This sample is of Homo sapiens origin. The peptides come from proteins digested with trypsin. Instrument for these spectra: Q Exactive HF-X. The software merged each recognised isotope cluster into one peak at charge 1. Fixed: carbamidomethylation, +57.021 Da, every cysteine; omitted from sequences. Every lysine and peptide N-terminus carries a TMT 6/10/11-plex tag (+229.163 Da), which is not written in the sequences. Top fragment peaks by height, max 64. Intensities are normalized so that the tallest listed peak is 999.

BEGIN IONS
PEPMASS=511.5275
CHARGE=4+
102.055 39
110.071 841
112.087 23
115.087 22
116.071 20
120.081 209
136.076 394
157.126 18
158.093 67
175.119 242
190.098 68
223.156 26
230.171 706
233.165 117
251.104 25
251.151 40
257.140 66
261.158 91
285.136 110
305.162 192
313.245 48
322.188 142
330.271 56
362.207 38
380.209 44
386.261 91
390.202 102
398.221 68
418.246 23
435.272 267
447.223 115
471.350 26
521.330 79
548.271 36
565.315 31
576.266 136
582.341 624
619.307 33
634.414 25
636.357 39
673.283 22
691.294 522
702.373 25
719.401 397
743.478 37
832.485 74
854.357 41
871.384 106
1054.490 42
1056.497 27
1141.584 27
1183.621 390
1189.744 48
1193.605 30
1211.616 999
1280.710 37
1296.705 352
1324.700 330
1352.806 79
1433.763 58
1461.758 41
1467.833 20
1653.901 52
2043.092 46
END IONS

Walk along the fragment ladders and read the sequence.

The 4+ precursor at m/z 511.5275 corresponds to a neutral mass of 2042.081 Da.

We read the y series from the C-terminus, starting from water plus a proton (19.018):
y1 175.119: +156.101 = R
y2 322.188: +147.069 = F
y3 435.272: +113.084 = L/I
y4 582.341: +147.069 = F
y5 719.401: +137.060 = H
y6 832.485: +113.084 = L/I
y7 1189.744: +357.259 = K(+229.16)
y8 1352.806: +163.062 = Y
y9 1467.833: +115.027 = D
y ion 1653.901: +186.068 = maybe W, or A + D, or E + G; order not shown
From the final y ion to the full peptide (MH+): 389.19 = C(+57.02) with the terminal +229.16

Take a proton (1.007) as the start and read the b series from the N-terminus:
b1 390.202: +389.195 = C(+57.02) with the terminal +229.16
b2 447.223: +57.021 = G
b3 576.266: +129.043 = E
b4 691.294: +115.028 = D
b5 854.357: +163.063 = Y
b6 1211.616: +357.259 = K(+229.16)
b7 1324.700: +113.084 = L/I
b8 1461.758: +137.058 = H

Match = CGEDYKLHFIFR, mass (calc.) = 2042.081 Da. Telling L from I takes more than these masses.

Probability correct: 0.99
Explained peaks:
102.055	imm. E
110.071	imm. H
112.087	imm. R-NH3
120.081	imm. F
136.076	imm. Y
158.093	y1-NH3
175.119	y1
223.156	internal LH-CO
230.171	intact tag
233.165	internal FI-CO
251.151	internal LH
257.140	internal HF-CO
261.158	internal FI
285.136	internal HF
305.162	y2-NH3
322.188	y2
362.207	a1
390.202	b1
398.221	internal LHF
418.246	y3-NH3
435.272	y3
447.223	b2
471.350	internal KL
521.330	internal YK
548.271	a3
565.315	y4-NH3
576.266	b3
582.341	y4
634.414	internal YKL
636.357	internal DYK
673.283	b4-H2O
691.294	b4
702.373	y5-NH3
719.401	y5
832.485	y6
854.357	b5
1183.621	a6
1189.744	y7
1193.605	b6-H2O
1211.616	b6
1296.705	a7
1324.700	b7
1352.806	y8
1433.763	a8
1461.758	b8
1467.833	y9
1653.901	y11
2043.092	precursor